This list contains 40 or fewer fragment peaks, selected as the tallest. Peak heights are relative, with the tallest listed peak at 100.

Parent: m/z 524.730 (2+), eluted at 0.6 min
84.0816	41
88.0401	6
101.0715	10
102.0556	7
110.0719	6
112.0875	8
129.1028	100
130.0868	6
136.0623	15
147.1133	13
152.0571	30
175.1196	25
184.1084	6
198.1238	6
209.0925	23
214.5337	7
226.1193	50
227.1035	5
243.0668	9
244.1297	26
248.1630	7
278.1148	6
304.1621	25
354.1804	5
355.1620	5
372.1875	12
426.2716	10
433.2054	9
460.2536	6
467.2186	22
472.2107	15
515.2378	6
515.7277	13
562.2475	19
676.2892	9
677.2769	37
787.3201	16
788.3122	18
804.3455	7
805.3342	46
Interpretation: DKQDEEQ[Deamidated]R (99%)
Modifications: deamidation on Q7 | Formula: C40H65N13O20 | Calculated mass: 1047.4469 Da | Explained intensity: 59% | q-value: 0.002 | Protein: Calreticulin (CALR, P27797) | Species: Homo sapiens | Observed mass: 1047.445 Da
Ions assigned:
84.0816	41 = Imm-K-NH3
88.0401	6 = a1
101.0715	10 = Imm-Q
102.0556	7 = Imm-E
110.0719	6 = unknown
112.0875	8 = Imm-R-NH3
129.1028	100 = unknown
130.0868	6 = unknown
136.0623	15 = unknown
147.1133	13 = unknown
152.0571	30 = unknown
175.1196	25 = y1
184.1084	6 = unknown
198.1238	6 = unknown
209.0925	23 = unknown
214.5337	7 = unknown
226.1193	50 = b2-H2O
227.1035	5 = b2-NH3
243.0668	9 = unknown
244.1297	26 = b2
248.1630	7 = unknown
278.1148	6 = unknown
304.1621	25 = y2
354.1804	5 = b3-H2O
355.1620	5 = b3-NH3
372.1875	12 = b3
426.2716	10 = unknown
433.2054	9 = y3
460.2536	6 = unknown
467.2186	22 = y7++
472.2107	15 = unknown
515.2378	6 = unknown
515.7277	13 = prec-H2O++
562.2475	19 = y4
676.2892	9 = unknown
677.2769	37 = y5
787.3201	16 = y6-H2O
788.3122	18 = y6-NH3
804.3455	7 = unknown
805.3342	46 = y6

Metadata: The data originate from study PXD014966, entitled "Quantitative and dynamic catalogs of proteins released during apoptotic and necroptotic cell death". Source species: Homo sapiens. The sample: time: 1 h; method: label-free. Proteolysis: trypsin. Fragmentation was done with HCD.